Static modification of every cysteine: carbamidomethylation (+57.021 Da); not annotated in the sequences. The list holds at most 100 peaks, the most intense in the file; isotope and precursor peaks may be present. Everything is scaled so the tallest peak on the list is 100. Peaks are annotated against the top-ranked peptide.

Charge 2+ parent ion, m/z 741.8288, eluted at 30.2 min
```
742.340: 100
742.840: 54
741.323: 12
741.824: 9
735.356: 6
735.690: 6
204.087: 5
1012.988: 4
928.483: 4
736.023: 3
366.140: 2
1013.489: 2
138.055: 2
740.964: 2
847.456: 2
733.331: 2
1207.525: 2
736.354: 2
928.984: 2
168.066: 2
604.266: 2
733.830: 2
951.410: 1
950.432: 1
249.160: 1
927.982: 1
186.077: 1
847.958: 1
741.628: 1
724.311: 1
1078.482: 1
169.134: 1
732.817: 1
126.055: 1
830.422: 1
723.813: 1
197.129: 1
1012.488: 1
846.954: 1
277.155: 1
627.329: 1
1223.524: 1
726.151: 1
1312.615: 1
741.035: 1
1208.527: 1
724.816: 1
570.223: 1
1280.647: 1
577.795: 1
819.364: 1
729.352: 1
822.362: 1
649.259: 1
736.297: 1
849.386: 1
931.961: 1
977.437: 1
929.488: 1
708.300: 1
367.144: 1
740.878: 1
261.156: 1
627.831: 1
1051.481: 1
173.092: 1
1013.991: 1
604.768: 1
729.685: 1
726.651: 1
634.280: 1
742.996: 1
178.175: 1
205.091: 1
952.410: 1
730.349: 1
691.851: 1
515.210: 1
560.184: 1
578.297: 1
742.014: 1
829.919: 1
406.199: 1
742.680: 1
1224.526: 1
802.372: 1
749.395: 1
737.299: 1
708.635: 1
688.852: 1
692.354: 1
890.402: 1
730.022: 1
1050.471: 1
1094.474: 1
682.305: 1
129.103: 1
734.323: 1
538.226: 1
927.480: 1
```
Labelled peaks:
y1-H2O	129.103
b5-H2O	515.210
prec-H2O++	732.817
y6	736.297
y6 13C	737.299
prec++	741.824
y7	849.386
y8	950.432
y9	1051.481
Best hit: ESTNTTIEDEDTK, 90%
Modifications: none | Chemical formula: C58H95N15O30 | Calculated mass: 1481.6369 Da | Backbone bonds with an ion: 4 of 12 | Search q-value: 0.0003 | Measured neutral mass: 1481.643 Da | Termini: one end was not made by the enzyme

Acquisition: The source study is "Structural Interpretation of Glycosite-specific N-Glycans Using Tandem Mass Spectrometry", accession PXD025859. Sample conditions: organism: Mus musculus; material: brain; treatment: sialidase. The enzyme used for digestion was trypsin. Acquisition: HCD on Orbitrap Fusion Lumos.